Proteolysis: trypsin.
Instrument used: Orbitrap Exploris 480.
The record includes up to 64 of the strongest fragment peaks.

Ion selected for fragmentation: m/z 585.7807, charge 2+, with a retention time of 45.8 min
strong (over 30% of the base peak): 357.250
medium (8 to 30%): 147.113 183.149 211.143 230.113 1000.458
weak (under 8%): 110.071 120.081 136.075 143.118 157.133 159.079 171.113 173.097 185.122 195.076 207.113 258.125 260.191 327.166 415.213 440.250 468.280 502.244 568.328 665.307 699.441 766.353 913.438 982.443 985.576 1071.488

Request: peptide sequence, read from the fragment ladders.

The precursor at m/z 585.7807 with charge 2+ has a neutral mass of 1169.547 Da.

Start at 19.018 (water plus a proton) and follow the y series from the C-terminus:
y1 147.113: +128.095 = K
y3 415.213: +268.100 = maybe H + M; order not shown
y4 502.244: +87.031 = S
y5 665.307: +163.063 = Y
y6 766.353: +101.046 = T
y8 1000.458: +234.105 = maybe A + Y, or F + S, or H + P; order not shown
y9 1071.488: +71.030 = A
Difference between MH+ and the last y ion: 99.07 = V

Together the steps give VA[234.105]TYS[268.100]K, with each open stretch written as its mass.

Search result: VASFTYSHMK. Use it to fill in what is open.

- SF: calculated 234.100, observed 234.105
- HM: calculated 268.099, observed 268.100
Total: 1169.554 Da calculated, 1169.547 Da from the precursor.

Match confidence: 99%
Fragment annotation: y1 = 147.113, y8 = 1000.458, y6 = 766.353, a2 = 143.118, b2 = 171.113, imm F = 120.081, y5 = 665.307, y9 = 1071.488, y4 = 502.244, imm H = 110.071, y3 = 415.213, y8-H2O = 982.443, imm Y = 136.075